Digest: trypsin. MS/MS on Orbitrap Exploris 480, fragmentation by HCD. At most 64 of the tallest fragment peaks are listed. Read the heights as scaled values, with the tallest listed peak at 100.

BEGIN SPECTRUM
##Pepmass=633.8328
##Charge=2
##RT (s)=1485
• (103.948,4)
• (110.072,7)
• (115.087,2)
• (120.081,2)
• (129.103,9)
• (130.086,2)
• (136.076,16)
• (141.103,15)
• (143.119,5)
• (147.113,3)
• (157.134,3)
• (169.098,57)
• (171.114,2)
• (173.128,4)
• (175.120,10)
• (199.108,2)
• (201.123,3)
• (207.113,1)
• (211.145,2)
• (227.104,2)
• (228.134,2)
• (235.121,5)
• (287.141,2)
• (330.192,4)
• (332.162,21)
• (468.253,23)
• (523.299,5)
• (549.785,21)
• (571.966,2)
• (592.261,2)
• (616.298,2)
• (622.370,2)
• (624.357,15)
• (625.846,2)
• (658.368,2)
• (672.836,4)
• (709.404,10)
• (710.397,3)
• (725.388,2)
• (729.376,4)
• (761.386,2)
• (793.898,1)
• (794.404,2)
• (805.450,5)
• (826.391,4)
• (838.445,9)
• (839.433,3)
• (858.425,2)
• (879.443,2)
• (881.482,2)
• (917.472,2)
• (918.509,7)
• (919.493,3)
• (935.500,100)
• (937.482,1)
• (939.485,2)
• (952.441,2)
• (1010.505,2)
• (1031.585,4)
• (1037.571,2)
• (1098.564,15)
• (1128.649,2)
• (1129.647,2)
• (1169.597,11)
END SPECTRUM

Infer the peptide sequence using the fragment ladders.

Precursor: m/z 633.8328; charge: 2+; neutral mass: 1265.651 Da.

y series | from C-terminus | start H2O + H+ (19.018):
y1 175.120: +156.102 = R
y(n) 523.299: +348.179 = an unread stretch
y(n) 622.370: +99.071 = V
y(n) 709.404: +87.034 = S
y(n) 838.445: +129.041 = E
y(n) 935.500: +97.055 = P
y(n) 1098.564: +163.064 = Y
y(n) 1169.597: +71.033 = A
Difference between MH+ and the last y ion: 97.06 = P

b series | from N-terminus | start H+ (1.007):
b2 169.098: +168.091 = possibly A + P (order not shown)
b3 332.162: +163.064 = Y

Sequence with mass gaps: PAYPESV[gap 348.179]R.

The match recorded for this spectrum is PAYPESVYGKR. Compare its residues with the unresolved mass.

- YGK: calculated 348.180, observed 348.179
Its calculated mass is 1265.640 Da, and the precursor gives 1265.651.

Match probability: 99%
What each peak is: {"imm(Y)": 136.076, "a2": 141.103, "b2": 169.098, "y1": 175.120, "int. PE-CO": 199.108, "int. PE": 227.104, "b3": 332.162, "y8^2": 468.253, "y4": 523.299, "y9^2": 549.785, "y5": 622.370, "y6": 709.404, "y7": 838.445, "y8": 935.500, "y9": 1098.564, "y10": 1169.597}